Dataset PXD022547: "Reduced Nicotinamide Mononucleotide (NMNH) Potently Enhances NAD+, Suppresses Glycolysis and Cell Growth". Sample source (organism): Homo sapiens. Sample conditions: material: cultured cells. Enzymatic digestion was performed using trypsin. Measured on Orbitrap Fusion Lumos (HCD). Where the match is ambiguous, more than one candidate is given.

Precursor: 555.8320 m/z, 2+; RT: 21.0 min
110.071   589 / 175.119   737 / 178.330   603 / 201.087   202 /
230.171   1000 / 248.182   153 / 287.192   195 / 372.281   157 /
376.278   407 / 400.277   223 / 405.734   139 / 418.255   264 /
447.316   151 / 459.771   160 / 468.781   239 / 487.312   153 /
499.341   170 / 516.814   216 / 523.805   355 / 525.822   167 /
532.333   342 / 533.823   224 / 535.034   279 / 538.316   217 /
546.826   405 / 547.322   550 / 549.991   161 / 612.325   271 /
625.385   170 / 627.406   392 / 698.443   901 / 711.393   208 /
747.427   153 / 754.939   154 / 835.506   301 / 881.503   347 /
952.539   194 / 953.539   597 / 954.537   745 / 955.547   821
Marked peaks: 175.119: y1 +R; 612.325: y6; 711.393: y7 +V; 287.192: b1 +[TMT6plex]-G; 400.277: b2 +L; 627.406: b5 +VGA; 698.443: b6 +A; 835.506: b7 +H; 418.255: b7^2; 468.781: b8^2 +T; 459.771: b8-H2O^2; 372.281: a2; 546.826: prec-H2O^2; 547.322: prec-NH3^2; 110.071: immonium H; 230.171: cleaved tag
Peptide candidates:
1. [TMT6plex]-GLVGAAHTR - high, 99%
Chemical formula: C45[13C]4H84N15[15N]O13 | Theoretical neutral mass: 1109.6508 Da | Error: -1.2 ppm | Explained intensity: 48% | Source protein: Tubby-related protein 3 (TULP3, O75386) | Precursor neutral mass: 1109.649 Da | Order not shown by the fragments: G4-A5